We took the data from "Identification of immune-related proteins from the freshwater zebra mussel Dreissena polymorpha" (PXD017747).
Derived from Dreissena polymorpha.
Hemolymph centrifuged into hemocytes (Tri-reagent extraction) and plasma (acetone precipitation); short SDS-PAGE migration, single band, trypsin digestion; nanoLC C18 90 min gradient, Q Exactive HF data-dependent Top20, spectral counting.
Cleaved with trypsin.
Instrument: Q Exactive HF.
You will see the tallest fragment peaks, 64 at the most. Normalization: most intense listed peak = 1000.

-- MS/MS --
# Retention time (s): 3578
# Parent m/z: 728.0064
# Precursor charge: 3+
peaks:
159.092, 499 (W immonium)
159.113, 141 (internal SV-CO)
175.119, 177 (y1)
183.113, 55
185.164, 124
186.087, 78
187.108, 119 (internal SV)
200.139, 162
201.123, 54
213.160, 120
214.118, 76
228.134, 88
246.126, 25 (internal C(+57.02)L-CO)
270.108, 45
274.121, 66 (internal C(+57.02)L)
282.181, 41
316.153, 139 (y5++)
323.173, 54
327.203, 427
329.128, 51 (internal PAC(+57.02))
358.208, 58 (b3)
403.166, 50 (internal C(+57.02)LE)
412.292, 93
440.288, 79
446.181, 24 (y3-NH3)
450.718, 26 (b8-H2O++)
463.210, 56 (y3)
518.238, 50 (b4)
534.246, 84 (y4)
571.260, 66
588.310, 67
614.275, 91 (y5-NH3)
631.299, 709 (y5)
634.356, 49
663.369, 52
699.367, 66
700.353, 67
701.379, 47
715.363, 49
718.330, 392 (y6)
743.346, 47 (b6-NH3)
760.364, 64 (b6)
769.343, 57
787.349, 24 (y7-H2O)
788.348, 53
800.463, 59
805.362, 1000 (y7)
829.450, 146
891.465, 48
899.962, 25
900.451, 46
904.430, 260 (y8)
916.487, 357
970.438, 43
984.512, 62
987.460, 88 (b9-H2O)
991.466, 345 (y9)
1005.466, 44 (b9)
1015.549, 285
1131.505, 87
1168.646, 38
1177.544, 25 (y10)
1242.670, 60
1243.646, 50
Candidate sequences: {"K(+43.01)SVC(+57.02)LETGSWSVSSPAC(+57.02)QR": 0.80, "(+43.01)-KSVC(+57.02)LETGSWSVSSPAC(+57.02)QR": 0.10}
The site of the modification is ambiguous.
Taxon: Dreissena polymorpha; Precursor neutral mass: 2180.997 Da